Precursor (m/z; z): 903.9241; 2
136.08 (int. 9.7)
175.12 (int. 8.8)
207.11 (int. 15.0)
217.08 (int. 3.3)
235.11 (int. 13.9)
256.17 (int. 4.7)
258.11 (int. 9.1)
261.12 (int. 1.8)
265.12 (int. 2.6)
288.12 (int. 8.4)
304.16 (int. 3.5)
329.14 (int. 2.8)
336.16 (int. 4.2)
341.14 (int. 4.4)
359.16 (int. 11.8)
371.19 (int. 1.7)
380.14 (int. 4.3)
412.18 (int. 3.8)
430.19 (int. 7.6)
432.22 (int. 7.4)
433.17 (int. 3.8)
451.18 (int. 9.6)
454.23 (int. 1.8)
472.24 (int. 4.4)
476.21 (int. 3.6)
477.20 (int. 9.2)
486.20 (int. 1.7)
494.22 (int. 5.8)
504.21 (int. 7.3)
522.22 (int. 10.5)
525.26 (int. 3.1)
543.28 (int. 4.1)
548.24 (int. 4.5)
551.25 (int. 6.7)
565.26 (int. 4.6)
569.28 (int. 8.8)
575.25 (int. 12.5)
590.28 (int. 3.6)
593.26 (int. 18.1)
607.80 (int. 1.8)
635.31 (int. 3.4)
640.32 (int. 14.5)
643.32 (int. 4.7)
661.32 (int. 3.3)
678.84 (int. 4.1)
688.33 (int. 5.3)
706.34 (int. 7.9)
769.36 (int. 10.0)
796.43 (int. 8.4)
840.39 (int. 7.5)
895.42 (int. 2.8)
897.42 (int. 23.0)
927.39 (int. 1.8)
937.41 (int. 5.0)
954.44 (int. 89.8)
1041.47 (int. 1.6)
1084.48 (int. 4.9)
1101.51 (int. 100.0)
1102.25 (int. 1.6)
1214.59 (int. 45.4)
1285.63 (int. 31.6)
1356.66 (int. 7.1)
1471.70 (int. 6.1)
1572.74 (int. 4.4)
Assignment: AYTDAALFGGAEAHQER (secure, 99%)
Mods: none; Monoisotopic mass: 1805.8333 Da; Precursor error: +0.2 ppm; Intensity explained: 87%; Observed mass: 1805.834 Da
Fragment ions: y1 (175.12); y2 (304.16); y3 (432.22); y4 (569.28); y5 (640.32); y6 (769.36); y7 (840.39); y8 (897.42); y9 (954.44); y10 (1101.51); y10^2 (551.25); y11 (1214.59); y11^2 (607.80); y12 (1285.63); y12^2 (643.32); y13 (1356.66); y13^2 (678.84); y14 (1471.70); y15 (1572.74); b2 (235.11); b3 (336.16); b4 (451.18); b5 (522.22); b6 (593.26); b7 (706.34); y9-NH3 (937.41); y10-NH3 (1084.48); b4-H2O (433.17); b5-H2O (504.21); b6-H2O (575.25); a2 (207.11); a5 (494.22); a6 (565.26); int(TD) (217.08); int(AAL) (256.17); int(QE) (258.11); int(YT) (265.12); int(TDA) (288.12); int(GAEA) (329.14); int(TDAA) (359.16); int(DAAL) (371.19); int(YTD) (380.14); immonium Y (136.08)

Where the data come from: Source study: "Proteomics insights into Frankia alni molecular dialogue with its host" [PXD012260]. The sample comes from Frankia alni ACN14a. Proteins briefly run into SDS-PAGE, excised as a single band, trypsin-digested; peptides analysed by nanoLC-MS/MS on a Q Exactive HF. The enzyme used for digestion was trypsin.